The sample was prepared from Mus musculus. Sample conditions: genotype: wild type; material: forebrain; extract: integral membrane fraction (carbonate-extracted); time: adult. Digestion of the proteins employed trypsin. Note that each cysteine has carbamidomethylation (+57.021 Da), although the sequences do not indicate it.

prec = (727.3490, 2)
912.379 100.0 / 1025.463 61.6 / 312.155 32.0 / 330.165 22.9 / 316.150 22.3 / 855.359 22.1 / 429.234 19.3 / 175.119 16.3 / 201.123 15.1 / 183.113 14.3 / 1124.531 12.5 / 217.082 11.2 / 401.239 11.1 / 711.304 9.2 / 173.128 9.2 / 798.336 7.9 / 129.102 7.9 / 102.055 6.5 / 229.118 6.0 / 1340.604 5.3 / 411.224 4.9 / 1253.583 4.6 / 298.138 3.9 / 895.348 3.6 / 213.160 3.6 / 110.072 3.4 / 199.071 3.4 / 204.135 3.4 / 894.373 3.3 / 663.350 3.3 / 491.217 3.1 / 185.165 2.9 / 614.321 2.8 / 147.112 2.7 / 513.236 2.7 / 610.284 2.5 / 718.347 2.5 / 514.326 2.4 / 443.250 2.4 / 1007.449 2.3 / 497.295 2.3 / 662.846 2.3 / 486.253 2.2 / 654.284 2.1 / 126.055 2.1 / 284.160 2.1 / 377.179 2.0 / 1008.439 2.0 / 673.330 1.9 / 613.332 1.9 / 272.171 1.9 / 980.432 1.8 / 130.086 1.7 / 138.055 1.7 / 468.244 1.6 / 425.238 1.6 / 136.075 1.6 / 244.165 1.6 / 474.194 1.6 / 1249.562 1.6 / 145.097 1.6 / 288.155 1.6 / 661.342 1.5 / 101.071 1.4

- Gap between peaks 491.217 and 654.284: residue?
  Spacing 163.067 -> tyrosine (Y), residue mass 163.063.

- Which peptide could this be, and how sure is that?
  ISEVLGGSGYNSDR [secure]

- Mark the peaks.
    175.119 y1
  377.179 y3
  491.217 y4
  654.284 y5
  711.304 y6
  798.336 y7
  855.359 y8
  912.379 y9
  1025.463 y10
  513.236 y10²⁺
  1124.531 y11
  1253.583 y12
  1340.604 y13
  201.123 b2
  330.165 b3
  429.234 b4
  474.194 y4-NH3
  894.373 y9-H2O
  895.348 y9-NH3
  1007.449 y10-H2O
  1008.439 y10-NH3
  183.113 b2-H2O
  312.155 b3-H2O
  411.224 b4-H2O
  173.128 a2
  401.239 a4
  718.347 p-H2O²⁺
  185.165 internal VL-CO
  199.071 internal SE-H2O
  213.160 internal VL
  217.082 internal SE
  229.118 internal EV
  298.138 internal SEV-H2O
  316.150 internal SEV
  102.055 immonium E
  136.075 immonium Y

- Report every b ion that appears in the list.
  b2, b3 and b4.